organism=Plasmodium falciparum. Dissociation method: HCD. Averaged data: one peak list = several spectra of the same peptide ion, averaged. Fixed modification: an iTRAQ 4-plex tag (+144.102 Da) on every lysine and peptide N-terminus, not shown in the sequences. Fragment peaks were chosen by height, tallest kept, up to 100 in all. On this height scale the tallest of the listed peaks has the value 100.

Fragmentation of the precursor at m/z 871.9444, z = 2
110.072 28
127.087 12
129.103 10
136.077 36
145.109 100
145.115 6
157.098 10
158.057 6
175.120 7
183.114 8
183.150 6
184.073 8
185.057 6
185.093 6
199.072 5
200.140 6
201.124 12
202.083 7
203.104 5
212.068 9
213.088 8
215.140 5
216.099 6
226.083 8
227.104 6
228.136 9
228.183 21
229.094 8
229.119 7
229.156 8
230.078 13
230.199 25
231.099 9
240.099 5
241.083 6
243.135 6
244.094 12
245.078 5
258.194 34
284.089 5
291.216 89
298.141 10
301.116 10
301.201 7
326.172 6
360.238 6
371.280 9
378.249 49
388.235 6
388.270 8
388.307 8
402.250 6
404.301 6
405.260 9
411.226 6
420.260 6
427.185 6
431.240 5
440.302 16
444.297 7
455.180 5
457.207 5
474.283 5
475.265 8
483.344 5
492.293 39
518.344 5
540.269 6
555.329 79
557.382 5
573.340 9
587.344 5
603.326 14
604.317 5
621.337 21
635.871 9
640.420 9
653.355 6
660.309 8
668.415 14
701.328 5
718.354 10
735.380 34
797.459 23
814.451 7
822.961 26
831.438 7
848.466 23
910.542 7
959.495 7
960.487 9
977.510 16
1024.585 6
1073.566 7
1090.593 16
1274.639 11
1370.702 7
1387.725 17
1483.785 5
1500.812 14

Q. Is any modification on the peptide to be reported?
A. Yes. Modification entry: phosphorylation on S3.

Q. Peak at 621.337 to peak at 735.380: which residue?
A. The gap amounts to 114.043; the matching residue is asparagine (N) at residue mass 114.043.

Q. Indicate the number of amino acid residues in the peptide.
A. 12 amino acid residues.

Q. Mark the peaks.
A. y1 +K = 291.216, y2 +S = 378.249, y3 +N = 492.293, y4 +E = 621.337, y5 +N = 735.380, y6 +L = 848.466, y7 +E = 977.510, y8 +I = 1090.593, b1 +I = 258.194, b2 +L = 371.280, y2-H2O = 360.238, y3-H2O = 474.283, y3-NH3 = 475.265, y4-H2O = 603.326, y5-NH3 = 718.354, y6-NH3 = 831.438, y7-H2O = 959.495, y7-NH3 = 960.487, y8-NH3 = 1073.566, y10-H3PO4 = 1274.639, y11-H3PO4 = 1387.725, b3-H3PO4 = 440.302, b4-H3PO4 = 555.329, b5-H3PO4 = 668.415, b6-H3PO4 = 797.459, b7-H3PO4 = 910.542, b8-H3PO4 = 1024.585, a1 = 230.199, precursor-H3PO4^2 = 822.961, internal NS-H2O = 184.073, internal LN-CO = 200.140, internal DI-CO = 201.124, internal NS = 202.083, internal IE-CO = 215.140, internal NE-CO = 216.099, internal NE-H2O = 226.083, internal LN = 228.136, internal DI = 229.119, internal IE = 243.135, internal NE = 244.094, intact tag = 145.109

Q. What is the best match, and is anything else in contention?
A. ILS[Phospho]DIELNENSK (confidence 99%)

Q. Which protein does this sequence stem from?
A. Phosphoethanolamine N-methyltransferase (PMT, Q8IDQ9), residues 47 to 58.